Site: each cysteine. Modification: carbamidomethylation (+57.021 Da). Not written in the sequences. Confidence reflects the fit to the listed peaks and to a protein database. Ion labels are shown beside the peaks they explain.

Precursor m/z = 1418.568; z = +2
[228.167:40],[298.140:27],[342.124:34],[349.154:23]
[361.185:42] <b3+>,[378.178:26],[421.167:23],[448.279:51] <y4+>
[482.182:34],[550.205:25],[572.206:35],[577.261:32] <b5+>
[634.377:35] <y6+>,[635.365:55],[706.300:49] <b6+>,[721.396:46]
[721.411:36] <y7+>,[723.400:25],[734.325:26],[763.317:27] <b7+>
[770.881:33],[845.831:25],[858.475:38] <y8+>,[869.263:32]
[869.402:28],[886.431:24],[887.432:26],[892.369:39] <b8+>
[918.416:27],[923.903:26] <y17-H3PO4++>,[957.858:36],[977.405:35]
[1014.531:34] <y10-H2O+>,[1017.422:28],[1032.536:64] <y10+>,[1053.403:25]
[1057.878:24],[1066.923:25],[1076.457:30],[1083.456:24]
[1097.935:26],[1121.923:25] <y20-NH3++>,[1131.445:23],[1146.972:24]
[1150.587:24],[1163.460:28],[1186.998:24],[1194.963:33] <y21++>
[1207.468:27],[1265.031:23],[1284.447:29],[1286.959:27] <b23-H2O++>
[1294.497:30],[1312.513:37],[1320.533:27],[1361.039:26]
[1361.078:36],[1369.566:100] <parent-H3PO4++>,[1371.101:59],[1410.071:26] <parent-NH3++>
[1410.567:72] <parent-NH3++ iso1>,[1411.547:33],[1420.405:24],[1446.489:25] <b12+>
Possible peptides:
1) VNFSEEGET[+79.9663]EEDDQDSSHSSVTTVK (prob. 0.75)
2) VNFSEEGETEEDDQDS[+79.9663]SHSSVTTVK (prob. 0.15)
3) VNFSEEGETEEDDQDSS[+79.9663]HSSVTTVK (prob. 0.10)
Protein: Torsin-1A-interacting protein 1 (TOR1AIP1, Q5JTV8); Organism: Homo sapiens; Measured neutral mass: 2835.121 Da

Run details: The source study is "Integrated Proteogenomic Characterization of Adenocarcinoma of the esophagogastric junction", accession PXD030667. Derived from Homo sapiens. Digestion of the proteins employed trypsin. Data were collected on autoflex.